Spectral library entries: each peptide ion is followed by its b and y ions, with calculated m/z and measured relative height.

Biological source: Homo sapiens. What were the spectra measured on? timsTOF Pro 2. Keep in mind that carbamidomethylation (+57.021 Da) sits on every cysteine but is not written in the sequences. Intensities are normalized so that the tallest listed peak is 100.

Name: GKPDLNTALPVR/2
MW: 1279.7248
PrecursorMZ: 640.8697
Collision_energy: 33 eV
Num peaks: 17
274.1874 32 y2
283.1765 36 b3
371.2401 63 y3
398.2034 96 b4
484.3242 56 y4
511.2875 27 b5
555.3613 77 y5
625.3304 54 b6
656.4090 49 y6
726.3781 27 b7
770.4519 100 y7
797.4152 14 b8
883.5359 77 y8
910.4993 54 b9
998.5629 62 y9
1007.5520 28 b10
1095.6157 43 y10

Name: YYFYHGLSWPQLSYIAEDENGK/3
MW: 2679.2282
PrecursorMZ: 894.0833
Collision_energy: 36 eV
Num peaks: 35
318.1772 34 y3
327.1339 18 b2
346.1483 14 y6++
438.2089 42 y8++
447.2198 32 y4
474.2024 41 b3
519.7405 36 y9++
562.2467 22 y5
609.2744 71 b9++
619.7986 38 y11++
657.8007 31 b10++
683.8279 16 y12++
691.2893 14 y6
721.8300 33 b11++
732.3542 100 y13++
762.3264 54 y7
774.3246 14 b5
778.3721 18 b12++
821.8881 38 b13++
825.3939 36 y14++
868.9099 28 y15++
875.4105 35 y8
903.4197 7 b14++
944.4301 9 b7
959.9618 30 b15++
995.4803 14 b16++
1022.4922 26 y18++
1031.4622 16 b8
1038.4739 26 y9
1060.0016 40 b17++
1117.5151 20 b18++
1125.5059 15 y10
1177.5580 7 y20++
1217.5415 25 b9
1238.5900 19 y11

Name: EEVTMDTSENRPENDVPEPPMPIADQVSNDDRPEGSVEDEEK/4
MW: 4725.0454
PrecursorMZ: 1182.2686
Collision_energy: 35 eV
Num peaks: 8
459.2086 42 b4
705.2760 18 b6
893.3557 80 b8
923.8916 100 b16++
972.4180 44 b17++
1022.3983 20 b9
1036.9393 82 b18++
1440.6456 38 y26++

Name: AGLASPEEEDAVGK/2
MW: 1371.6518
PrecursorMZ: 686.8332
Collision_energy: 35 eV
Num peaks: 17
242.1499 90 b3
303.2027 33 y3
313.1870 53 b4
374.2398 66 y4
400.2191 16 b5
489.2668 100 y5
497.2718 64 b6
618.3093 43 y6
626.3144 53 b7
747.3519 16 y7
876.3945 51 y8
884.3996 16 b9
973.4473 37 y9
1060.4794 16 y10
1131.5165 14 y11
1169.5321 64 b12
1244.6005 16 y12

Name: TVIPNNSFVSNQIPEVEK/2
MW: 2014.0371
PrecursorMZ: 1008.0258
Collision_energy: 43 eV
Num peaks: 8
276.1554 76 y2
314.2074 47 b3
375.2238 43 y3
601.3192 100 y5
714.4033 75 y6
956.5048 41 y8
972.5149 22 b9
1043.5367 20 y9

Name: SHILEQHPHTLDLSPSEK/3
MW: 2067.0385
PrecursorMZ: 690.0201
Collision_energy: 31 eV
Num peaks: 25
225.0982 38 b2
338.1823 93 b3
423.2169 68 b7++
451.2664 62 b4
460.2402 82 y4
540.2727 44 b9++
563.7906 51 y10++
580.3090 68 b5
612.3170 87 y11++
647.3386 54 b11++
660.3563 37 y6
680.8464 100 y12++
704.8521 94 b12++
708.3675 65 b6
744.8757 81 y13++
761.3940 88 b13++
775.3832 62 y7
804.9101 34 b14++
809.3970 68 y14++
845.4265 72 b7
865.9390 72 y15++
888.4673 15 y8
922.4811 74 y16++
942.4792 16 b8
961.4738 72 b17++

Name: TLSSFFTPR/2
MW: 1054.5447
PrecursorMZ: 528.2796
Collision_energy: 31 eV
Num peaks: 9
215.1390 52 b2
272.1717 43 y2
302.1711 45 b3
373.2194 18 y3
520.2878 100 y4
667.3562 51 y5
683.3399 35 b6
754.3882 68 y6
841.4203 99 y7

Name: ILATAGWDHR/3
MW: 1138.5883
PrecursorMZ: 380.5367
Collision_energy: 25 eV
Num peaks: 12
307.1457 30 y4++
312.1779 49 y2
371.1750 53 y6++
399.2602 27 b4
421.6988 32 y7++
427.2048 14 y3
457.2174 35 y8++
613.2841 26 y4
670.3056 100 y5
741.3427 48 y6
842.3904 44 y7
913.4275 14 y8

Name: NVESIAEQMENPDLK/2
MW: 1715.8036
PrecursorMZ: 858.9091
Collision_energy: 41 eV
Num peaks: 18
214.1186 45 b2
260.1969 52 y2
343.1612 52 b3
430.1932 100 b4
472.2766 79 y4
543.2773 45 b5
586.3195 46 y5
614.3144 46 b6
715.3621 58 y6
743.3570 37 b7
846.4026 10 y7
871.4156 14 b8
974.4612 31 y8
1002.4561 21 b9
1103.5038 48 y9
1174.5409 10 y10
1245.5416 10 b11
1287.6249 28 y11